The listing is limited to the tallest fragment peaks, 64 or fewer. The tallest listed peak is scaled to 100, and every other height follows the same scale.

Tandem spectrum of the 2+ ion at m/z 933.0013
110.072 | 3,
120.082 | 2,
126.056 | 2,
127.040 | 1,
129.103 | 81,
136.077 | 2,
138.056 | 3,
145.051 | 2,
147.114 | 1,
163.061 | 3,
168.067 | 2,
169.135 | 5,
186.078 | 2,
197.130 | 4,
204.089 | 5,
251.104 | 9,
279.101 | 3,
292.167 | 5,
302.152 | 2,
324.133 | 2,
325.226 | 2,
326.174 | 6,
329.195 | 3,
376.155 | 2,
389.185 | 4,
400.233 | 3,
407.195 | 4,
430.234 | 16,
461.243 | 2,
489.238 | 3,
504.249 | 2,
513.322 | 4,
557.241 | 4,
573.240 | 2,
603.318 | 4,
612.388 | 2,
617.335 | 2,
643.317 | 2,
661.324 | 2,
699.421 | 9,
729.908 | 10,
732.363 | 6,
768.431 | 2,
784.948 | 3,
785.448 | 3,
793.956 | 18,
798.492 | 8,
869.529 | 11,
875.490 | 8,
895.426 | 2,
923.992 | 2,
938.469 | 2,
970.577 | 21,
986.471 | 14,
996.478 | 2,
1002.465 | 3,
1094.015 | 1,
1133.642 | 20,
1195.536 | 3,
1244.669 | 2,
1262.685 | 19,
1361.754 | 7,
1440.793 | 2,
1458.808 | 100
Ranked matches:
1. DYKPVEYTAVSVLAGPR 99%
Share of listed intensity explained: 66%
Protein match: ADP-ribose pyrophosphatase, mitochondrial (NUDT9, Q9BW91)
Measured neutral mass: 1863.988 Da
Order not fixed by the main ion series: G15-R17
Labelled peaks:
  329.195 y3
  400.233 y4
  513.322 y5
  612.388 y6
  699.421 y7
  798.492 y8
  869.529 y9
  970.577 y10
  1133.642 y11
  1262.685 y12
  1361.754 y13
  1458.808 y14
  729.908 y14^2+
  793.956 y15^2+
  875.490 y16^2+
  279.101 b2
  407.195 b3
  504.249 b4
  603.318 b5
  732.363 b6
  895.426 b7
  996.478 b8
  1244.669 y12-H2O
  1440.793 y14-H2O
  784.948 y15-H2O^2+
  785.448 y15-NH3^2+
  389.185 b3-H2O
  251.104 a2
  923.992 prec-H2O^2+
  169.135 int. PV-CO
  197.130 int. PV
  292.167 int. YK
  325.226 int. KPV
  326.174 int. PVE
  489.238 int. PVEY
  661.324 int. PVEYTA
  136.077 imm Y

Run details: The origin of the sample is Homo sapiens. The fragmentation method was HCD.